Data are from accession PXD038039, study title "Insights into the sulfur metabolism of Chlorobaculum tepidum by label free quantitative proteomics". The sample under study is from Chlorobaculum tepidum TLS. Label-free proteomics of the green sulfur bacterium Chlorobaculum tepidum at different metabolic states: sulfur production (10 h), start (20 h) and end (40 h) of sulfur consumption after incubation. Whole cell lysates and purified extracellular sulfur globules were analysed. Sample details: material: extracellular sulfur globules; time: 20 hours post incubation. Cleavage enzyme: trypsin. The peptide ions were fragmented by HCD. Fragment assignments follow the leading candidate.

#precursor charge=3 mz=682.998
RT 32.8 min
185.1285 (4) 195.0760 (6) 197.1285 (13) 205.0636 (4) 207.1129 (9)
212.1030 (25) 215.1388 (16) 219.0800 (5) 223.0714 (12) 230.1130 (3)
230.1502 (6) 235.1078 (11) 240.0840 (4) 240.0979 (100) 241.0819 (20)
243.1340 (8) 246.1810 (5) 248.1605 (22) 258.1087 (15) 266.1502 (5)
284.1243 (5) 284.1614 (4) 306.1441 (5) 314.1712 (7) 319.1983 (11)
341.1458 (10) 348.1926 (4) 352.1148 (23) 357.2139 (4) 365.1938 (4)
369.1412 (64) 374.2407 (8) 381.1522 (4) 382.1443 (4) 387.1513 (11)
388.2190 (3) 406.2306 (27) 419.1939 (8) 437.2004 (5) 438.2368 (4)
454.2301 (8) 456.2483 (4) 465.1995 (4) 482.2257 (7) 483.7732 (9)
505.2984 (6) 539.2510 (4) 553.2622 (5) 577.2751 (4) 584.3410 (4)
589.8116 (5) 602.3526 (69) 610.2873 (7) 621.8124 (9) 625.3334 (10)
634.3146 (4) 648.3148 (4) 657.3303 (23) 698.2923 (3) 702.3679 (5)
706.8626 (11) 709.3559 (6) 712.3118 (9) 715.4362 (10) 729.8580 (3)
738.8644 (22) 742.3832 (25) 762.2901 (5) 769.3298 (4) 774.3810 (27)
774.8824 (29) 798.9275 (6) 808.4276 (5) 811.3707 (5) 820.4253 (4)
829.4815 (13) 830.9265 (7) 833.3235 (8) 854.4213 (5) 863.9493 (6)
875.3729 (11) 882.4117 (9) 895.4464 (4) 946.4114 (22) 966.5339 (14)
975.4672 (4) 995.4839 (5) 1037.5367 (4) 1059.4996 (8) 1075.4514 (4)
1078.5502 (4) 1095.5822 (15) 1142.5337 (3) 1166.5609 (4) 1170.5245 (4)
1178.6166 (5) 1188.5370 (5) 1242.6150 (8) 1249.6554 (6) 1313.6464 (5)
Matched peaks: 248.1605 y2; 319.1983 y3; 406.2306 y4; 505.2984 y5; 602.3526 y6; 715.4362 y7; 829.4815 y8; 966.5339 y9; 483.7732 y9²⁺; 1095.5822 y10; 1242.6150 y11; 621.8124 y11²⁺; 1313.6464 y12; 657.3303 y12²⁺; 738.8644 y13²⁺; 774.3810 y14²⁺; 830.9265 y15²⁺; 895.4464 y16²⁺; 258.1087 b2; 387.1513 b3; 230.1502 y2-H2O; 388.2190 y4-H2O; 584.3410 y6-H2O; 1078.5502 y10-NH3; 1178.6166 y11-CH4SO; 589.8116 y11-CH4SO²⁺; 1249.6554 y12-CH4SO; 625.3334 y12-CH4SO²⁺; 706.8626 y13-CH4SO²⁺; 729.8580 y13-H2O²⁺; 742.3832 y14-CH4SO²⁺; 798.9275 y15-CH4SO²⁺; 240.0979 b2-H2O; 241.0819 b2-NH3; 369.1412 b3-H2O; 482.2257 b4-H2O; 553.2622 b5-H2O; 230.1130 a2; 185.1285 IA internal; 197.1285 PV internal; 207.1129 AY-CO internal; 215.1388 EI-CO internal; 219.0800 AM(ox) internal; 235.1078 AY internal; 243.1340 EI internal; 266.1502 PVS-H2O internal; 284.1614 PVS internal; 306.1441 AYA internal; 314.1712 EIA internal; 348.1926 IAY internal; 365.1938 HNI internal; 381.1522 EHN internal; 382.1443 YAM(ox) internal; 456.2483 PVSAT internal; 774.8824 y14²⁺+i
Likeliest peptide: EQEIAYAM(ox)EHNIPVSATK
Confidence: almost certain
Competing matches: none in contention
Molecular formula: C88H139N23O31S | Calculated mass: 2045.9728 Da | Matched intensity: 71% | Bond coverage: 15 of 17 | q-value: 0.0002 | Neutral mass: 2045.972 Da | Residues the ladder does not order: E1-Q2, T17-K18